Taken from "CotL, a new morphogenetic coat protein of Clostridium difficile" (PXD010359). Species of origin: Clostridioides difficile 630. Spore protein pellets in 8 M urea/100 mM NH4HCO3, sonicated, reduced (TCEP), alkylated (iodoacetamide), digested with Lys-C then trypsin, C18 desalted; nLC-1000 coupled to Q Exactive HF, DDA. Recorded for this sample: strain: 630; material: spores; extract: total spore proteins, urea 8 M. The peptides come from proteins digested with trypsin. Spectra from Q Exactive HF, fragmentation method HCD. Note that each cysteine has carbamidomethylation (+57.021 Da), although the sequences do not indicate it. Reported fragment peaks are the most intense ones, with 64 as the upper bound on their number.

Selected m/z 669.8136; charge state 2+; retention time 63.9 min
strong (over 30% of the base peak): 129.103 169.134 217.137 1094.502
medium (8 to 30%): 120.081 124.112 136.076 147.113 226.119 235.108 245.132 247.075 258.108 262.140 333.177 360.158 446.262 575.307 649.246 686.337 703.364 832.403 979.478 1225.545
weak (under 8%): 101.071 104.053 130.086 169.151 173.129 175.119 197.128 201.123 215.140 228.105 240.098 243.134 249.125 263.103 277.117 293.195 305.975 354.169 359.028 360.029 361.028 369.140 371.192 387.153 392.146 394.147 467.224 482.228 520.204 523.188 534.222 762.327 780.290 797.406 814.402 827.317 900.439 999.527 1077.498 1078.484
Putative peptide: IMDFEQEIADK (secure, 99%)
Modified residues: none | Intensity explained: 71% | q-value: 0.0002 | Source protein: Bifunctional ligase/repressor BirA (birA, Q181F8) | Position in protein: 212-222 | Protein's organism: Clostridioides difficile | Precursor neutral mass: 1337.613 Da | Stretches of unproven order: none
Identified fragments: [(147.113, "y1 +K"), (262.140, "y2 +D"), (333.177, "y3 +A"), (446.262, "y4 +I"), (575.307, "y5 +E"), (703.364, "y6 +Q"), (832.403, "y7 +E"), (979.478, "y8 +F"), (1094.502, "y9 +D"), (1225.545, "y10 +M"), (245.132, "b2 +IM"), (360.158, "b3 +D"), (1077.498, "b9"), (129.103, "y1-H2O"), (130.086, "y1-NH3"), (686.337, "y6-NH3"), (814.402, "y7-H2O"), (217.137, "a2"), (215.140, "int EI-CO"), (235.108, "int DF-CO"), (240.098, "int EQ-H2O"), (243.134, "int EI"), (247.075, "int MD"), (249.125, "int FE-CO"), (258.108, "int EQ"), (263.103, "int DF"), (277.117, "int FE"), (369.140, "int EQE-H2O"), (371.192, "int QEI"), (387.153, "int EQE"), (392.146, "int DFE"), (394.147, "int MDF"), (520.204, "int DFEQ"), (523.188, "int MDFE"), (534.222, "int FEQE"), (101.071, "Q immonium"), (104.053, "M immonium"), (120.081, "F immonium")]